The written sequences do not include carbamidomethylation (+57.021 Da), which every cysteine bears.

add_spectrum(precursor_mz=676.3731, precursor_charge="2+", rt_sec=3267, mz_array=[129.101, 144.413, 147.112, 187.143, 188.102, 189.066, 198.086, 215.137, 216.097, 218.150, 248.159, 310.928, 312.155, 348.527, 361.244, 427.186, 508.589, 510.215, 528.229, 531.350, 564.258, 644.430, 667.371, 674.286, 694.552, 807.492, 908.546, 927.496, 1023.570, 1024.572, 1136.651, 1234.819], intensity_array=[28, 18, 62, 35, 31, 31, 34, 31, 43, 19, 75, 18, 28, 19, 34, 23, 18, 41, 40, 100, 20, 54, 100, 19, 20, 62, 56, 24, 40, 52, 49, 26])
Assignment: QSLDTYIGLLTK - probable
Modified residues: none | Calculated monoisotopic mass: 1350.7395 Da | Mass error: -5.8 ppm | Matched intensity: 74% | Cleavages seen: 9 of 11 | Neutral mass: 1350.732 Da | Order not shown by the fragments: Q1-S2, G8-L9
Marked peaks: y1-18 129.101; y1 147.112; int LT-28 187.143; a2 188.102; b2-18 198.086; int LT 215.137; b2 216.097; y2 248.159; b3-17 312.155; y3 361.244; b4-17 427.186; b5-17 528.229; y5 531.350; y6 644.430; precursor-18^2 667.371; y7 807.492; y8 908.546; y9 1023.570; y10 1136.651

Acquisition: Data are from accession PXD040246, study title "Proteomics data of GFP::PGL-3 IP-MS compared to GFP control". Taxon: Caenorhabditis elegans. Sample details: material: embryos; treatment: heat stress (26 °C); extract: GFP-Trap immunoprecipitation. The digest was prepared with trypsin. Instrument used: Orbitrap Exploris 480. Fragmentation used: HCD.